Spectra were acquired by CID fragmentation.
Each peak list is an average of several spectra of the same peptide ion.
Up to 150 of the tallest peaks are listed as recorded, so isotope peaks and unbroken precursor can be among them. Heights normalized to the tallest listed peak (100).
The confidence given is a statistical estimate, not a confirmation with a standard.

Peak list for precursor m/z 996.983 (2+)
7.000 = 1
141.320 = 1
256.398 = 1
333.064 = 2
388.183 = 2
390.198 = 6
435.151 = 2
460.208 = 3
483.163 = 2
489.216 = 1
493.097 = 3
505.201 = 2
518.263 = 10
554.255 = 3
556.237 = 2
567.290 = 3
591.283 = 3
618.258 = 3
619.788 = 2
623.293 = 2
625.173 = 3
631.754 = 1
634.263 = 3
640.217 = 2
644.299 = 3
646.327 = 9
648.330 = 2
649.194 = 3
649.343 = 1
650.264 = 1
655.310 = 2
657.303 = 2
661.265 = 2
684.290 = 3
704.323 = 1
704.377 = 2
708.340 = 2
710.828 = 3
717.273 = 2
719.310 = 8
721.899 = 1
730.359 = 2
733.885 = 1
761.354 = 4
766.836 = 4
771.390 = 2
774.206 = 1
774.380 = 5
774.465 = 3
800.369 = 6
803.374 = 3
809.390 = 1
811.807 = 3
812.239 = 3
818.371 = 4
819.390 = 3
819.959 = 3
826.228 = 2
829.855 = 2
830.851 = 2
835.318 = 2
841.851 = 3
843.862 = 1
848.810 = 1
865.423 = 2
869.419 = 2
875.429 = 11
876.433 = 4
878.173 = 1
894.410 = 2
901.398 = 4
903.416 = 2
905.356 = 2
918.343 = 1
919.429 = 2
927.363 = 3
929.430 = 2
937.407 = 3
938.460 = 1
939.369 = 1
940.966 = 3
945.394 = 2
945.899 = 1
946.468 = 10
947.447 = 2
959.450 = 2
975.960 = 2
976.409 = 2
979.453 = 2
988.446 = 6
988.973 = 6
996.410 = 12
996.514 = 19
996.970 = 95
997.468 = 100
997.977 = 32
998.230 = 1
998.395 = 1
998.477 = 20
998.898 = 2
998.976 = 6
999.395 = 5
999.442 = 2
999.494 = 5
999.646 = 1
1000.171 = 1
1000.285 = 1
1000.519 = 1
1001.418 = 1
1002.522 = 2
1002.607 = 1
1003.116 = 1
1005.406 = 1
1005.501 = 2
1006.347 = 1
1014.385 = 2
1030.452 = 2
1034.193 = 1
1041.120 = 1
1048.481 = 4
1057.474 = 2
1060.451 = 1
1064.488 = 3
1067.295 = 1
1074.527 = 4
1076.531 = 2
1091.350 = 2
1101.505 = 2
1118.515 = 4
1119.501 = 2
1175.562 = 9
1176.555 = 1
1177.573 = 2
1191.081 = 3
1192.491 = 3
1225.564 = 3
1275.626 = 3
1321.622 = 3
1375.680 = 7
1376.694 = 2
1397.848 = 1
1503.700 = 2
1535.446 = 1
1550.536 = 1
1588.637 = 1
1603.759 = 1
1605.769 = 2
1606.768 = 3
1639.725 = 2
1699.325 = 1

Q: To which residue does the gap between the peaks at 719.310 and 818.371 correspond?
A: The difference is 99.061, which corresponds to valine (V), residue mass 99.068.

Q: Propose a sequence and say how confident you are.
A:
- GGSSVTETVTQATQQQQSR - 99%

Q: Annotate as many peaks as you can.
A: 390.198 = y3 | 518.263 = y4 | 646.327 = y5 | 774.380 = y6 | 875.429 = y7 | 946.468 = y8 | 1074.527 = y9 | 1175.562 = y10 | 1375.680 = y12 | 1605.769 = y14 | 803.374 = y14^2 | 388.183 = b5 | 489.216 = b6 | 618.258 = b7 | 719.310 = b8 | 818.371 = b9 | 919.429 = b10 | 1118.515 = b12 | 1603.759 = b16 | 929.430 = y8-NH3 | 1057.474 = y9-NH3 | 959.450 = y18-H2O^2 | 800.369 = b9-H2O | 901.398 = b10-H2O | 1030.452 = b11-NH3 | 1101.505 = b12-NH3 | 988.446 = p-NH3^2 | 996.970 = p^2 | 876.433 = y7 isotope | 997.468 = p^2 isotope | 997.977 = p^2 2nd isotope | 998.477 = p^2 3rd isotope | 1119.501 = b12 isotope | 1176.555 = y10 isotope | 1376.694 = y12 isotope